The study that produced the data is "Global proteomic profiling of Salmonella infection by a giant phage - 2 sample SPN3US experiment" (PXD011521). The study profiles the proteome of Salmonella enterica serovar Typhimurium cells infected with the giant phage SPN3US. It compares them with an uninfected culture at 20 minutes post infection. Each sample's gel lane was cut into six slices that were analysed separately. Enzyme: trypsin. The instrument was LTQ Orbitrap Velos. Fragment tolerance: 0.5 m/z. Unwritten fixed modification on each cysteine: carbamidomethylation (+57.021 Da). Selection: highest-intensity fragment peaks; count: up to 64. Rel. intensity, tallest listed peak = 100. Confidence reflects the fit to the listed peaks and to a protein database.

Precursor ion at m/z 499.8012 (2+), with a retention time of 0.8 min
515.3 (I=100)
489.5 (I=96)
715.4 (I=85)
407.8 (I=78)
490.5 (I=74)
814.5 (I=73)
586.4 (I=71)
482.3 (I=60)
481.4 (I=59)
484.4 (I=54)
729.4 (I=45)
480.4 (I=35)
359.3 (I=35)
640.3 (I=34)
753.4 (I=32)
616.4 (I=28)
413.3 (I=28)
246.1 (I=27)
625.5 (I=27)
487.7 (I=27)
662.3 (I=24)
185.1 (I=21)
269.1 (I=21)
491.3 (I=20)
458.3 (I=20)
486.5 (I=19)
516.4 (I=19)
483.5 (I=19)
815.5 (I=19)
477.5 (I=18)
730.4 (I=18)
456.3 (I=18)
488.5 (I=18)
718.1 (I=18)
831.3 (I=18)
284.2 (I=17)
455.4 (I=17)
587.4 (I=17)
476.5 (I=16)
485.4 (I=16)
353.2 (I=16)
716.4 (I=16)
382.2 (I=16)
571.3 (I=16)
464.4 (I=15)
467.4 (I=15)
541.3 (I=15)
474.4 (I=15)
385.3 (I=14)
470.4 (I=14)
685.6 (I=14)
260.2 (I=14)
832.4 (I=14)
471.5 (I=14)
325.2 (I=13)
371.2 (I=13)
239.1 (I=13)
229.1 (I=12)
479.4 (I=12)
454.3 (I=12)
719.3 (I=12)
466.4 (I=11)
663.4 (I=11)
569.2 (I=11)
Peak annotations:
y2 +AR: 246.1
y3 +L: 359.3
y4 +V: 458.3
y5 +G: 515.3
y6 +A: 586.4
y7 +E: 715.4
y8 +V: 814.5
y8++: 407.8
b2 +LA: 185.1
b3 +V: 284.2
b4 +E: 413.3
b5 +A: 484.4
b6 +G: 541.3
b7 +V: 640.3
b8 +L: 753.4
y2-NH3: 229.1
a4: 385.3
b5 M+1: 485.4
y5 M+1: 516.4
y6 M+1: 587.4
y7 M+1: 716.4
y8 M+1: 815.5
Candidates, best first:
1. LAVEAGVLAR	confident
Modified residues: none
Error: -4.2 ppm
Intensity explained: 45%
Bonds covered: 7 of 9
Residues the ladder does not order: L1-A2, A9-R10